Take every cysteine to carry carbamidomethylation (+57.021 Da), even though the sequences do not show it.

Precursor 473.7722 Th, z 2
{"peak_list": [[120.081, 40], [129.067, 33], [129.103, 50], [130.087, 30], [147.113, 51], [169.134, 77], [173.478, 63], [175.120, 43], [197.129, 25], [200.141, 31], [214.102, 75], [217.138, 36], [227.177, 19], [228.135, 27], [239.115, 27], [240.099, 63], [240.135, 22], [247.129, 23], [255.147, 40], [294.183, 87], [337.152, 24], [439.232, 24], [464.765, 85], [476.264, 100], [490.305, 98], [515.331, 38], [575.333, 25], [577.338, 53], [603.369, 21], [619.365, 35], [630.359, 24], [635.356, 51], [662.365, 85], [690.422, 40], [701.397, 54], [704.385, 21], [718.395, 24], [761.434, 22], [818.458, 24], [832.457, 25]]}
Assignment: QQLSPVFK [confident]
Elemental formula: C44H71N11O12
Error: +1.6 ppm
Bond coverage: 5 of 7
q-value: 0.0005
Protein: Uncharacterized protein (DVU_1650, Q72BI6)
Annotation: 147.11 = y1; 294.18 = y2; 490.31 = y4; 577.34 = y5; 690.42 = y6; 129.10 = y1-H2O; 130.09 = y1-NH3; 239.12 = b2-H2O; 240.10 = b2-NH3; 439.23 = b4-H2O; 635.36 = b6-H2O; 464.77 = p-H2O²⁺; 120.08 = immonium F

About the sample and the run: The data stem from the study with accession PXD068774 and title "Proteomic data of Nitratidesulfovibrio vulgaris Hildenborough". Origin (species): Nitratidesulfovibrio vulgaris str. Hildenborough. Sample details: strain: Hildenborough DSM 644; material: whole cell pellet; treatment: no sulfamethoxazole; dose: 0 µM; medium: hydrogen, acetate, sulfate; time: day 31, late stationary phase; extract: tryptic digest of crude extract. Peptides were generated by digestion with trypsin. Tandem mass spectra were obtained on Orbitrap Fusion by means of HCD fragmentation.